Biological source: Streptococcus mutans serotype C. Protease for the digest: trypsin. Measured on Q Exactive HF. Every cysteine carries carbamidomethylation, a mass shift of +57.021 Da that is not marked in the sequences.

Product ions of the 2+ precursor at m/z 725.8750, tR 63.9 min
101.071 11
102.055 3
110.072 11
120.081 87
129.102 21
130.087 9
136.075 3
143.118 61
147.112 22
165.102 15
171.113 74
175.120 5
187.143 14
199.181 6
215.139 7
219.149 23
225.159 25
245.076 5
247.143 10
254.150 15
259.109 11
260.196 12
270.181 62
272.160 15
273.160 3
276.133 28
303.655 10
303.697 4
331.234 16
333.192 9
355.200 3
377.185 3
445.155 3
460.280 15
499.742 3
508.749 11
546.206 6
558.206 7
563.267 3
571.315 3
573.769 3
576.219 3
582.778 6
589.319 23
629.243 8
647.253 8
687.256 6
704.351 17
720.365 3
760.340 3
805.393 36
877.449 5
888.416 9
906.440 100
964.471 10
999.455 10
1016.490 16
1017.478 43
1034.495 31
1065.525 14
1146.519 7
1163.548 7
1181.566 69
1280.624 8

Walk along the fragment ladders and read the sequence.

With m/z 725.8750 and charge 2+, the precursor has a neutral mass of 1449.735 Da.

Beginning at water plus a proton (19.018), read the y ions from the C-terminus:
y1 147.112: +128.094 = K
y2 260.196: +113.084 = L/I
y3 331.234: +71.038 = A
y4 460.280: +129.046 = E
y5 589.319: +129.039 = E
y6 704.351: +115.032 = D
y7 805.393: +101.042 = T
y8 906.440: +101.047 = T
y9 1034.495: +128.055 = Q
y10 1181.566: +147.071 = F
y11 1280.624: +99.058 = V
Intact peptide (MH+) less the final y ion: 170.12 = a mass that would fit A + V, or G + L/I

b-ion series, N-terminus onward, starting at 1.007 (a proton):
b2 171.113: +170.106 = a mass that would fit A + V, or G + L/I
b3 270.181: +99.068 = V

From these steps alone: (170.106 Da)VFQTTDEEALK. L = Leu or Ile.

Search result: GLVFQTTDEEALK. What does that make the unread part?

GL accounts for the 170.106 gap (calc. 170.106).
The whole peptide comes to 1449.735 Da, against 1449.735 measured.

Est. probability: 0.99
Peaks accounted for:
Imm-Q 101.071
Imm-E 102.055
Imm-F 120.081
y1-H2O+ 129.102
y1-NH3+ 130.087
a2+ 143.118
y1+ 147.112
b2+ 171.113
VF-CO internal 219.149
DE internal 245.076
VF internal 247.143
y2+ 260.196
b3+ 270.181
FQ internal 276.133
y3+ 331.234
DEEA internal 445.155
y4+ 460.280
y9-H2O++ 508.749
y10-NH3++ 582.778
y5+ 589.319
y6+ 704.351
y7+ 805.393
y8+ 906.440
y9-H2O+ 1016.490
y9-NH3+ 1017.478
y9+ 1034.495
y10-H2O+ 1163.548
y10+ 1181.566
y11+ 1280.624